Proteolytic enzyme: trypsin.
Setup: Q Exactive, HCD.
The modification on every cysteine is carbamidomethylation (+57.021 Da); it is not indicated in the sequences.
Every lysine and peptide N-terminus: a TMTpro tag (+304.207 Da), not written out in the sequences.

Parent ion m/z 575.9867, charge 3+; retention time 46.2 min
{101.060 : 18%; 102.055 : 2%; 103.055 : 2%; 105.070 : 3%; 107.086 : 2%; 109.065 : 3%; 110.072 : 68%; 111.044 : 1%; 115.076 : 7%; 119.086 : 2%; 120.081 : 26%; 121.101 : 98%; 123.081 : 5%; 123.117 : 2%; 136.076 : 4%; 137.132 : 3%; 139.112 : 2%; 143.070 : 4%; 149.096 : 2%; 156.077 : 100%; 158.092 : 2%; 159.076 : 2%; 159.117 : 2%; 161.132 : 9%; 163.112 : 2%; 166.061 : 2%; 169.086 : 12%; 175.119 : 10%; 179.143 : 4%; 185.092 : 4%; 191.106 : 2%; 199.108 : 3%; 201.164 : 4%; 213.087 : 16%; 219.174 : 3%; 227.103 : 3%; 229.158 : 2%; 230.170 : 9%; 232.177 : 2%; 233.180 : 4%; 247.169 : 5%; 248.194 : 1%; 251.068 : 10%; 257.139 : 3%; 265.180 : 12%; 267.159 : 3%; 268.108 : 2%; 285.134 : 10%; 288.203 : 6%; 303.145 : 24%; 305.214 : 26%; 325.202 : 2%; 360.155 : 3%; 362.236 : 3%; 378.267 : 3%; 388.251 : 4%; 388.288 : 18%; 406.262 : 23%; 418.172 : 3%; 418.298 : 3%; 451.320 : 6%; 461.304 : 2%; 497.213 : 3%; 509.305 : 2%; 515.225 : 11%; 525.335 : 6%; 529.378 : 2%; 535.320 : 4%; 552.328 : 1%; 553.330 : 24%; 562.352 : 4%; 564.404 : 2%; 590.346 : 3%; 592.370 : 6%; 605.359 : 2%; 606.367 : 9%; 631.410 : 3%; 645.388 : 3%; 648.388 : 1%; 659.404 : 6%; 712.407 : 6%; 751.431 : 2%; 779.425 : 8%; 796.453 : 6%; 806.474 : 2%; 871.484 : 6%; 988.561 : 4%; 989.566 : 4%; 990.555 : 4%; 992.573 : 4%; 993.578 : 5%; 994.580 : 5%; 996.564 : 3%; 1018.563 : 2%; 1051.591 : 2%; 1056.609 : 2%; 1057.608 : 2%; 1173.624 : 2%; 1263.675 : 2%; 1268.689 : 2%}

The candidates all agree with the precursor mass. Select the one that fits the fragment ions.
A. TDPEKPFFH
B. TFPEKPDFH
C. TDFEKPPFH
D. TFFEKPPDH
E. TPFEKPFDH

Answer: B
Matches among the b and y ions: 5 for A, 10 for B, 4 for C, 4 for D and 6 for E.

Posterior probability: 0.99
Ion assignments: 156.08 [y1]; 110.07 [imm. H]; 305.21 [cleaved tag]; 120.08 [imm. F]; 553.33 [b2]; 303.15 [y2]; 406.26 [b1]; 213.09 [int PD]; 515.23 [y4]; 285.13 [y2-H2O]; 606.37 [b5++]; 779.43 [b4]; 525.34 [a2]; 712.41 [b7++]; 871.48 [int PEKPD]; 659.40 [int PEK]; 185.09 [int PD-CO]; 535.32 [b2-H2O]; 562.35 [int EK]; 227.10 [int PE]; 645.39 [int KPD]; 418.17 [y3]; 378.27 [a1]; 199.11 [int PE-CO]; 497.21 [y4-H2O]; 360.16 [int PDF]; 751.43 [a4]; 806.47 [int FPEK]; 1173.62 [y7]; 102.06 [imm. E]